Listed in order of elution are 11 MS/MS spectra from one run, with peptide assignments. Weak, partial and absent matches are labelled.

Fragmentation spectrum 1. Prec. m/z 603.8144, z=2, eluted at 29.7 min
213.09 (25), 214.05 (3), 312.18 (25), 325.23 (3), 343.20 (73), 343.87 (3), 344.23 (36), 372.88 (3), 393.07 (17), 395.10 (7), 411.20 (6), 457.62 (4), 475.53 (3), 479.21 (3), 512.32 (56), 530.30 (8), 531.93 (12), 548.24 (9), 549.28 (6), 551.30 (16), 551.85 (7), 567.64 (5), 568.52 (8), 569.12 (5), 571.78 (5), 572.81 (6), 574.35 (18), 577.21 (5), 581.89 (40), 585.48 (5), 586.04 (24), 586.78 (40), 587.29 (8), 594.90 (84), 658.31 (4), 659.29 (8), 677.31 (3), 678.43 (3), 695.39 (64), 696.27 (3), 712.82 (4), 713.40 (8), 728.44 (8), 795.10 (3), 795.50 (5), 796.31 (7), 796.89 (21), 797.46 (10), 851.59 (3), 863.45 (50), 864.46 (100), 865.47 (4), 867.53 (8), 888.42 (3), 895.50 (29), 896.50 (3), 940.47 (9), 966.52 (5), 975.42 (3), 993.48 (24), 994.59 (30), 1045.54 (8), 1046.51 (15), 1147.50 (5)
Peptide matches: no reliable match
Neutral mass: 1205.614 Da

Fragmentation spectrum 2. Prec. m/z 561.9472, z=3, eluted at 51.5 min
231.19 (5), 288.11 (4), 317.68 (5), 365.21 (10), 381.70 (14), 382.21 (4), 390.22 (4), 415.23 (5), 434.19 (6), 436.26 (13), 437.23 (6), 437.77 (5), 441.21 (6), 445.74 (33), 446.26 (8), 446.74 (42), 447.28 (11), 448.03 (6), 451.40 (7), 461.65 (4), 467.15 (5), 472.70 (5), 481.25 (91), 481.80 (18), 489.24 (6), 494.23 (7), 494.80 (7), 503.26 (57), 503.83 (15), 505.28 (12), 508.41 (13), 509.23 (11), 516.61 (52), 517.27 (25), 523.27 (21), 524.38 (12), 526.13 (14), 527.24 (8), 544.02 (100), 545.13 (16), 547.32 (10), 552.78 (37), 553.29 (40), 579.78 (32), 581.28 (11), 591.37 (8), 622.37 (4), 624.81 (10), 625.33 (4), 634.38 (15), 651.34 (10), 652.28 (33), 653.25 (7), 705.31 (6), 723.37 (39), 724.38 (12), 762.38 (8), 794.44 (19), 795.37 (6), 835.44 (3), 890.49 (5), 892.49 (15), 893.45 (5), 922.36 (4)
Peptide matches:
* [TMTpro]-EAEQQAAESAW[Trp->Kynurenin]R 85%
* anything else 15%
Modified residues: a TMTpro tag on the N-terminus and oxidation to kynurenine on W11 | Calculated mass: 1682.8185 Da | Protein match: Ribonuclease 3 (rnc, A0A291QGE3) | Neutral mass: 1682.820 Da
Interpreted peaks: 365.21 [y2] | 434.19 [b1] | 436.26 [y3] | 445.74 [b5^2+] | 461.65 [y8^2+] | 481.25 [b6^2+] | 505.28 [b2] | 516.61 [b7^2+] | 523.27 [y4] | 526.13 [y9^2+] | 581.28 [b8^2+ or y10-H2O^2+] | 624.81 [b9^2+] | 634.38 [b3] | 651.34 [b10-H2O^2+] | 652.28 [y5] | 653.25 [y5 M+1] | 705.31 [y6-H2O] | 723.37 [y6] | 724.38 [y6 M+1] | 762.38 [b4] | 794.44 [y7] | 795.37 [y7 M+1] | 890.49 [b5] | 922.36 [y8]

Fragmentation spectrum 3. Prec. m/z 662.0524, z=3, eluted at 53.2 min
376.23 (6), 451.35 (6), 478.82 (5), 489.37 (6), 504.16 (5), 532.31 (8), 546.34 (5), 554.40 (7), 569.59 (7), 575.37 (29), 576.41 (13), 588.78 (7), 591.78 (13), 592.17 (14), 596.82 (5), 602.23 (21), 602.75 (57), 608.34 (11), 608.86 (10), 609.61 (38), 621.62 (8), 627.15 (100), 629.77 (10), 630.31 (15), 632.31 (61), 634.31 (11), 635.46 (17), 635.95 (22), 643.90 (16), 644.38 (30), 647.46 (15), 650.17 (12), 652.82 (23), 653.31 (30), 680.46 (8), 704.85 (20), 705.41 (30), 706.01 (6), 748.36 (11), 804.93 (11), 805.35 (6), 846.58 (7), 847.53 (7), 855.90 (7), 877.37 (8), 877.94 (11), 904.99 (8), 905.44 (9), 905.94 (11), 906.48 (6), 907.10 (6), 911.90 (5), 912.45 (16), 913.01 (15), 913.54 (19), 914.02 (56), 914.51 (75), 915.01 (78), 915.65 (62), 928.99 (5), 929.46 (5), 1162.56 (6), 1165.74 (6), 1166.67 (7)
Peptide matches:
* [TMTpro]-AIGK[TMTpro]EEGDTVTVR isolated at M+1 60%
* anything else 40%
Neutral mass: 1983.135 Da (M+1 peak)
Interpreted peaks: 376.23 [b1] | 489.37 [b2] | 546.34 [b3] | 554.40 [b5^2+] | 575.37 [y5] | 576.41 [y5 M+1] | 647.46 [b7^2+] | 704.85 [b8^2+] | 748.36 [y11^2+] | 804.93 [b10^2+ or y12^2+] | 905.44 [b12^2+]

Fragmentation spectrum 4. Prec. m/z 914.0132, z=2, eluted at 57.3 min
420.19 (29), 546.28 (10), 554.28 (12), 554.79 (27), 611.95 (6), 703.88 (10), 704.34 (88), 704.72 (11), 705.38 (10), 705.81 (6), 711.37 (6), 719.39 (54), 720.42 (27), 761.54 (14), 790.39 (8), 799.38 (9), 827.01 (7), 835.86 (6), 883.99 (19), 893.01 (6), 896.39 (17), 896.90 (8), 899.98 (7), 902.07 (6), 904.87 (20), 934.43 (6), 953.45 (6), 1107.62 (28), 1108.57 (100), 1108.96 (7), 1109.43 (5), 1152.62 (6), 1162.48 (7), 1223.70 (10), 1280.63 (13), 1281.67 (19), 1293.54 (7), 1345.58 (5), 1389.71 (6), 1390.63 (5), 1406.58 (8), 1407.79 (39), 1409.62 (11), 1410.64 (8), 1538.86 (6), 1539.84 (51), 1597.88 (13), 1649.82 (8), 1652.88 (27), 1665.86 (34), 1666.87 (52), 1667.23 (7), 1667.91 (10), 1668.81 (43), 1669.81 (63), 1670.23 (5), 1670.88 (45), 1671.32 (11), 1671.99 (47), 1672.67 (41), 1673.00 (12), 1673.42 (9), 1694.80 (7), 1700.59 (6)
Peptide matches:
* [TMTpro]-DLADK[TMTpro]EEELR isolated at M+1 90%
Modified residues: a TMTpro tag on the N-terminus and a TMTpro tag on K5 | Calculated mass: 1825.0078 Da | Protein match: Chaperone protein ClpB (clpB, A0A291QCB4) | Neutral mass: 1826.012 Da (M+1 peak)
Interpreted peaks: 420.19 [b1] | 546.28 [y4] | 554.79 [y6^2+] | 611.95 [y7^2+] | 704.34 [y9^2+] | 719.39 [b4] | 720.42 [b4 M+1] | 1107.62 [y6] | 1280.63 [b6] | 1293.54 [y8] | 1389.71 [y9-NH3] | 1390.63 [y9-NH3 M+1] | 1406.58 [y9] | 1409.62 [b7] | 1410.64 [b7 M+1] | 1538.86 [b8]

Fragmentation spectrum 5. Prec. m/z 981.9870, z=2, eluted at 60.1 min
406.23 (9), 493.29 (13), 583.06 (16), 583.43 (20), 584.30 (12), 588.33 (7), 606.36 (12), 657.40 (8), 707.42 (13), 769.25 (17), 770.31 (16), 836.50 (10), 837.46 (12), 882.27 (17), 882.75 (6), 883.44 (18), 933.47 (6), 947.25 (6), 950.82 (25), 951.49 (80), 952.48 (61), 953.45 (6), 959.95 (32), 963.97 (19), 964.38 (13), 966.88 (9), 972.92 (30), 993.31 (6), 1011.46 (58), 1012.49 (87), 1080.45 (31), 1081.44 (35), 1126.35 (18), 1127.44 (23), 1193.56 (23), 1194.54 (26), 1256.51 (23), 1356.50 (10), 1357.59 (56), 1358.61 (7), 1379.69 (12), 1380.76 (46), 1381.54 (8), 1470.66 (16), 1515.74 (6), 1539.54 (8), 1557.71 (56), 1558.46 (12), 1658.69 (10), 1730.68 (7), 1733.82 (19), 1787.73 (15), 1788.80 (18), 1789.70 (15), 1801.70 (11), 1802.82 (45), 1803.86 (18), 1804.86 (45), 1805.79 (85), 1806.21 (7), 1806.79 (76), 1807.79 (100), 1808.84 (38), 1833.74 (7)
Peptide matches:
* [TMTpro]-TSLTEDEIGEYSGTR isolated at M+1 99%
Modified residues: a TMTpro tag on the N-terminus | Calculated mass: 1960.9550 Da | Protein match: DNA 3'-5' helicase (KY5_3639c, A0A291QB03) | Neutral mass: 1961.959 Da (M+1 peak)
Interpreted peaks: 406.23 [b1] | 493.29 [b2] | 583.43 [y5] | 588.33 [b3-H2O] | 606.36 [b3] | 707.42 [b4] | 769.25 [y7] | 836.50 [b5] | 882.27 [y8] | 933.47 [b6-H2O] | 951.49 [b6] | 952.48 [b6 M+1] | 972.92 [parent-H2O^2+] | 993.31 [y9-H2O] | 1011.46 [y9] | 1080.45 [b7] | 1126.35 [y10] | 1193.56 [b8] | 1356.50 [y12] | 1379.69 [b10] | 1787.73 [b14] | 1788.80 [b14 M+1]

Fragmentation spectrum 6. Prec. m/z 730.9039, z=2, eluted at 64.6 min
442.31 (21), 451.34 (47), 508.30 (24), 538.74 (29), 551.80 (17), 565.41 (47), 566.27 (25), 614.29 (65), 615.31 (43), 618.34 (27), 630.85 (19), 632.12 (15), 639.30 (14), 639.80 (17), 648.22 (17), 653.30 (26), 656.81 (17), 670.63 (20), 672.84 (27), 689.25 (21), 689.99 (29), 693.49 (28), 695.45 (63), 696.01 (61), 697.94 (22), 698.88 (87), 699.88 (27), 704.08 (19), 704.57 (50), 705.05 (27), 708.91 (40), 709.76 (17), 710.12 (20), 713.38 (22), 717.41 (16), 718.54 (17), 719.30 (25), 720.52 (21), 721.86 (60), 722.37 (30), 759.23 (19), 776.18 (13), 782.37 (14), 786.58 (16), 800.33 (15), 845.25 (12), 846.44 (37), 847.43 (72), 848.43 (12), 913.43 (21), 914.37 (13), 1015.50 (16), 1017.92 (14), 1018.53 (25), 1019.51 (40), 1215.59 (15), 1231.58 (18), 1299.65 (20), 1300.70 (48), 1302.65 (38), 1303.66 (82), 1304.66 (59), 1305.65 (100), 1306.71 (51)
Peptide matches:
* [TMTpro]-HGDWITLTGR isolated at M+1 60%
* anything else 40%
Neutral mass: 1459.793 Da (M+1 peak)
Interpreted peaks: 442.31 [b1] | 614.29 [b3] | 782.37 [b4-H2O] | 800.33 [b4] | 846.44 [y7] | 913.43 [b5] | 914.37 [b5 M+1] | 1018.53 [y9]

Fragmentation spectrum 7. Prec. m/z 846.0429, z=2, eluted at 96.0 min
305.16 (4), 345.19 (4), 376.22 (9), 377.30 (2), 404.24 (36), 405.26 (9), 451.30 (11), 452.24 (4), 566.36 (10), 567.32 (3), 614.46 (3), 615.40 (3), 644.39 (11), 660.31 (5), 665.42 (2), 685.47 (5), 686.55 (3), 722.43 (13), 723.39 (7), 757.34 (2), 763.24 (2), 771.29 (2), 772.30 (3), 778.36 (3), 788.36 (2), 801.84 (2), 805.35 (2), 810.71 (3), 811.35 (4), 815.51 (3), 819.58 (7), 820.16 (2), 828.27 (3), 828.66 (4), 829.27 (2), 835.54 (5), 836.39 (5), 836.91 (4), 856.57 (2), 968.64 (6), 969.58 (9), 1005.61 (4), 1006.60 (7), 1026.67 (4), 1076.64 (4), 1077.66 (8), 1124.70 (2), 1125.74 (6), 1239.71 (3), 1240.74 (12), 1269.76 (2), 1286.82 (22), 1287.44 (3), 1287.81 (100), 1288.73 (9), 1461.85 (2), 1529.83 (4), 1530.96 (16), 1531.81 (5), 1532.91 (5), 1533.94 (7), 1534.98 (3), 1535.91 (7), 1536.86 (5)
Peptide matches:
* [TMTpro]-VPLAGLLGVDK[TMTpro] isolated at M+1 99%
Modified residues: a TMTpro tag on the N-terminus and a TMTpro tag on K11 | Calculated mass: 1689.0686 Da | Protein match: Cytochrome P450 (KY5_6246, A0A291QIF7) | Neutral mass: 1690.071 Da (M+1 peak)
Interpreted peaks: 376.22 [a1] | 404.24 [b1] | 405.26 [b1 M+1] | 451.30 [y1] | 452.24 [y1 M+1] | 566.36 [y2] | 567.32 [y2 M+1] | 614.46 [b3] | 644.39 [y10^2+] | 665.42 [y3] | 685.47 [b4] | 686.55 [b4 M+1] | 722.43 [y4] | 723.39 [y4 M+1] | 835.54 [y5] | 968.64 [b7] | 1005.61 [y7] | 1076.64 [y8] | 1124.70 [b9] | 1239.71 [b10] | 1269.76 [y10-NH3] | 1286.82 [y10]

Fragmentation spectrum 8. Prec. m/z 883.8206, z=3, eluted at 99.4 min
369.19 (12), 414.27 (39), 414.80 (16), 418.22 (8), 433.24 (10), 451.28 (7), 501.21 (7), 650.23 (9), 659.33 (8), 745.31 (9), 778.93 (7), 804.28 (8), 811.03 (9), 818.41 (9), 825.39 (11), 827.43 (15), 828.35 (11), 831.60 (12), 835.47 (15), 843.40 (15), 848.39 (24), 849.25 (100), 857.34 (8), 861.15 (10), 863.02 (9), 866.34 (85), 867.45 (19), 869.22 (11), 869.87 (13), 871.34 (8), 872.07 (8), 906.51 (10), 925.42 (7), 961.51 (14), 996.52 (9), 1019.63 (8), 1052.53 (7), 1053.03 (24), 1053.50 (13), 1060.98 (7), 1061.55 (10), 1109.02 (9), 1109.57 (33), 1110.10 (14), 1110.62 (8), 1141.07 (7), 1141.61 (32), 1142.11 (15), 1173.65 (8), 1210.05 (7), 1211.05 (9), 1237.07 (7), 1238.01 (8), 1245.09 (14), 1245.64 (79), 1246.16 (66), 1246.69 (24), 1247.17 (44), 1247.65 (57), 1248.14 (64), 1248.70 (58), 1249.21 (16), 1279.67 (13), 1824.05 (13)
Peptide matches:
* [TMTpro]-QIAFAALNSLW[Trp->Kynurenin]LADTSGGRPPR 40%
* anything else 60%
Neutral mass: 2648.440 Da
Interpreted peaks: 369.19 [y3] | 414.27 [y8^2+] | 418.22 [b5^2+] | 433.24 [b1] | 659.33 [y12^2+] | 818.41 [b5-NH3] | 827.43 [y8] | 835.47 [b5] | 906.51 [b6] | 925.42 [y9-NH3] | 996.52 [y10-NH3] | 1019.63 [b7] | 1053.03 [y20^2+] | 1109.57 [y21^2+] | 1141.61 [b19^2+] | 1238.01 [b21^2+]

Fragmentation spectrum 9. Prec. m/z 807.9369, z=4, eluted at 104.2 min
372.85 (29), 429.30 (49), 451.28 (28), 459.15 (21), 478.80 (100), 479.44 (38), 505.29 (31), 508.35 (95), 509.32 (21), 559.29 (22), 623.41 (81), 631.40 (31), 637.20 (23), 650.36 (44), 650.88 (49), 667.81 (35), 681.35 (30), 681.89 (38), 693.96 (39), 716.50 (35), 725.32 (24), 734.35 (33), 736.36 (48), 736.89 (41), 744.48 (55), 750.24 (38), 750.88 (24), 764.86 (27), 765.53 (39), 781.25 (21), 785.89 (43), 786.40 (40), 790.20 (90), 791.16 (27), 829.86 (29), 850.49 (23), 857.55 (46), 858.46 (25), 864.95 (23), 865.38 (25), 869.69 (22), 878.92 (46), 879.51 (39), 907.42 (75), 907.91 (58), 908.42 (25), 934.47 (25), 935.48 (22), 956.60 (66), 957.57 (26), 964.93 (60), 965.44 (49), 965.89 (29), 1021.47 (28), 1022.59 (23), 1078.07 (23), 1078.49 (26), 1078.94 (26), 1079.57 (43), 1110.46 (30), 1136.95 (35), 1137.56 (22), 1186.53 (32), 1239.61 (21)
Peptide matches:
* [TMTpro]-VQVLLVDDLDGGEADETVTFALDGK[TMTpro] isolated at M+1 99%
Modified residues: a TMTpro tag on the N-terminus and a TMTpro tag on K25 | Calculated mass: 3226.7106 Da | Neutral mass: 3227.718 Da (M+1 peak)
Interpreted peaks: 372.85 [b4^2+] | 451.28 [y1] | 508.35 [y2] | 509.32 [y2 M+1] | 623.41 [y3] | 631.40 [b3] | 736.36 [y4] | 744.48 [b4] | 764.86 [b12^2+] | 785.89 [y12^2+] | 829.86 [b13^2+] | 850.49 [y13^2+] | 857.55 [b5] | 858.46 [b5 M+1] | 865.38 [b14^2+] | 878.92 [y14^2+] | 907.42 [y15^2+] | 956.60 [b6] | 957.57 [b6 M+1] | 964.93 [y16^2+] | 1021.47 [y17^2+] | 1078.07 [b18-H2O^2+] | 1078.94 [y18^2+] | 1137.56 [b19^2+ or y8-NH3] | 1186.53 [y20^2+]

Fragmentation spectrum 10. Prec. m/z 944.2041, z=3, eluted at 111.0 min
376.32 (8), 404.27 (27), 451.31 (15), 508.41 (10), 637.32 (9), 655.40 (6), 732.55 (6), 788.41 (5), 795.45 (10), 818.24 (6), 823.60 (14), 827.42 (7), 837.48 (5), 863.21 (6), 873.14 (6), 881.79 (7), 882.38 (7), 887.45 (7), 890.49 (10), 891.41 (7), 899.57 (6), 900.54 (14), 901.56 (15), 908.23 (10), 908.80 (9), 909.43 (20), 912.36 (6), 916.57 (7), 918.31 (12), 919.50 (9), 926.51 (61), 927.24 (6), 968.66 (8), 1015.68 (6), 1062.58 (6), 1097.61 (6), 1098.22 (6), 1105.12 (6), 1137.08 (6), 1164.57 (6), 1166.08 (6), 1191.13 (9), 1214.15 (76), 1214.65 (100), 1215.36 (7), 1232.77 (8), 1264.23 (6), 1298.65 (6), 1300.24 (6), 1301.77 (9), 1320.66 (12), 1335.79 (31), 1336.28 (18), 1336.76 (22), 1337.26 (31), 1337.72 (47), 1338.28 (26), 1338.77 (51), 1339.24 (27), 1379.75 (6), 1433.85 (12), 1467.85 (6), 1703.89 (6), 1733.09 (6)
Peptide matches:
* [TMTpro]-VPESAIILGGGVIGVEFASAWK[TMTpro] and a sodium ion in place of a proton (+21.982 Da), position not fixed by the fragments 90%
Protein match: Dihydrolipoyl dehydrogenase (KY5_2165, A0A291Q6R6) | Neutral mass: 2829.590 Da
Interpreted peaks: 376.32 [a1] | 404.27 [b1] | 451.31 [y1] | 637.32 [y2] | 788.41 [b5] | 795.45 [y4] | 901.56 [b6] | 908.80 [y15^2+] | 1062.58 [b19^2+] | 1097.61 [b20^2+] | 1164.57 [y7] | 1166.08 [y20^2+] | 1191.13 [b21^2+] | 1214.65 [y21^2+] | 1298.65 [b11] | 1320.66 [y9] | 1379.75 [b12-H2O] | 1433.85 [y10] | 1703.89 [y14]

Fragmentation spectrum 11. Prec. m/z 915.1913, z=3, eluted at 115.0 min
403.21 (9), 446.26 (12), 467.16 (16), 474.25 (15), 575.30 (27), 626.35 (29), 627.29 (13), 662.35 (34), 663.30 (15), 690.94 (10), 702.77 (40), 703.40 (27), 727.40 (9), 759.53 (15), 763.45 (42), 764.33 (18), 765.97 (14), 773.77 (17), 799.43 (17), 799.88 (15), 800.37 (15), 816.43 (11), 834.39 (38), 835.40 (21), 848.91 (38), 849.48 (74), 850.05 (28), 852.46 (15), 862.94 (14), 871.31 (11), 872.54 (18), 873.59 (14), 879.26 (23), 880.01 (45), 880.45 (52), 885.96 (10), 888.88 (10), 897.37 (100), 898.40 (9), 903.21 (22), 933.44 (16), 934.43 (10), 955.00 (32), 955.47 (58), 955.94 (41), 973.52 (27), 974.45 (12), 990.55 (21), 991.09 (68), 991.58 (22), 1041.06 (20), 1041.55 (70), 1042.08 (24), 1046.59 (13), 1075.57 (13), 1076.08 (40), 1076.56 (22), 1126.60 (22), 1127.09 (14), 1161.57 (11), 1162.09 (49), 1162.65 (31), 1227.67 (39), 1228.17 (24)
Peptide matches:
* [TMTpro]-ALAAAGLTPDAIDLVLVATSTAIDR isolated at M+1 99%
Modified residues: a TMTpro tag on the N-terminus | Calculated mass: 2741.5500 Da | Protein match: Beta-ketoacyl-[acyl-carrier-protein] synthase III (fabH, A0A291QJE7) | Neutral mass: 2742.552 Da (M+1 peak)
Interpreted peaks: 403.21 [y3] | 474.25 [y4] | 575.30 [y5] | 662.35 [y6] | 663.30 [y6 M+1] | 759.53 [b6] | 763.45 [y7] | 764.33 [y7 M+1] | 799.43 [b14^2+] | 816.43 [y8-H2O] | 834.39 [y8] | 835.40 [y8 M+1] | 849.48 [b15^2+] | 872.54 [b7] | 885.96 [y17^2+] | 933.44 [y9] | 934.43 [y9 M+1] | 955.47 [b17^2+] | 973.52 [b8] | 974.45 [b8 M+1] | 990.55 [b18^2+] | 1041.55 [b19^2+] | 1046.59 [y10] | 1227.67 [b23^2+]

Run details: organism=Streptomyces formicae. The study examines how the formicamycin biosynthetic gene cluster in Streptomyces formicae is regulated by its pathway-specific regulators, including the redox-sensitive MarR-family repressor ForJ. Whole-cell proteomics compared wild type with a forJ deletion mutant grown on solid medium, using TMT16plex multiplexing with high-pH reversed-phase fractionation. Sample conditions: material: whole-cell biomass; medium: SFM agar; time: 5 days growth. Digestion: trypsin. The fragmentation method was CID, and the measurements were made on Orbitrap Eclipse. Fragments were measured at unit resolution, so match them within 0.5 m/z.